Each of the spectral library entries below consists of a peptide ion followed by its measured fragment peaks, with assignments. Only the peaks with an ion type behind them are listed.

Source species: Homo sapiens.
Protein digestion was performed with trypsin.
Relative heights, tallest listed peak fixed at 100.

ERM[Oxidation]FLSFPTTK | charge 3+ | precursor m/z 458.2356
120.081 100 imm F
129.102 26 y1-H2O
130.086 9 y1-NH3
147.113 12 y1
223.634 6 y4 2+
248.160 20 y2
349.209 6 y3
415.174 5 b3-H2O
428.249 10 y4-H2O
433.185 13 b3
446.261 68 y4
552.260 13 a4
562.242 9 b4-H2O
580.254 44 b4
593.332 10 y5
680.359 36 y6
762.356 12 b6-H2O
Match probability: 99%